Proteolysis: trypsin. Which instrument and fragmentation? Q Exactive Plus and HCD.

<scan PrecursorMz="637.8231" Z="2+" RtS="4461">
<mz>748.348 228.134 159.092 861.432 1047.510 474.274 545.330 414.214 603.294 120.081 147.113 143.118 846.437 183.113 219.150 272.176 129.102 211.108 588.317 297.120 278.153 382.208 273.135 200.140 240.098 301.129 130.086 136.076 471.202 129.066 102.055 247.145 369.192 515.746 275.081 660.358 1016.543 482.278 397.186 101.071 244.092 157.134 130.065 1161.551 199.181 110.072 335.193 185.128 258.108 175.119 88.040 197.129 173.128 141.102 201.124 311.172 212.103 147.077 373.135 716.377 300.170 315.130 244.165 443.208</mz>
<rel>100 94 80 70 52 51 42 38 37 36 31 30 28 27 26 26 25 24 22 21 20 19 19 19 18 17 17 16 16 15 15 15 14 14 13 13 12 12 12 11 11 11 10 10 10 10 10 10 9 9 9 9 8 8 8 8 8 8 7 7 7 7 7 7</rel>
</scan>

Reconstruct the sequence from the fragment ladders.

Charge 2+ and m/z 637.8231 put the neutral mass of the precursor at 1273.632 Da.

y series, read from the C-terminus, beginning at water plus a proton (19.018):
y1 147.113: +128.095 = K
y2 278.153: +131.040 = M
y4 474.274: +196.121 = possibly P + V
y5 588.317: +114.043 = N
y6 748.348: +160.031 = C(+57.02)
y7 861.432: +113.084 = L/I
y8 1047.510: +186.078 = W
y9 1161.551: +114.041 = N
Intact peptide (MH+) less the final y ion: 113.09 = L/I

b ladder from the N-terminus, baseline proton = 1.007:
b2 228.134: +227.127 = possibly A + R, or L/I + N, or Q + V
b3 414.214: +186.080 = W

Reading, N- to C-terminus: LNWLC(cam)N(196.121 Da)MK (unresolved stretches are given as masses). Read L as L or I.

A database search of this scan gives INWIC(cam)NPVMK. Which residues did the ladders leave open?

196.121: PV, 196.121 by calculation
The peptide's calculated mass is 1273.631 Da.

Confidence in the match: 0.99
Fragment matches: y1-18 129.102, y1-17 130.086, y1 147.113, imm(W) 159.092, int. PV 197.129, a2 200.140, b2-17 211.108, int. NP 212.103, b2 228.134, int. WI-28 272.176, int. NW-28 273.135, int. C(cam)N 275.081, y2 278.153, int. WI 300.170, int. NW 301.129, int. NPV 311.172, b3-17 397.186, b3 414.214, int. C(cam)NPV 471.202, y4 474.274, y8-17^2+ 515.746, y5 588.317, y6 748.348, y7 861.432, y8 1047.510, y9 1161.551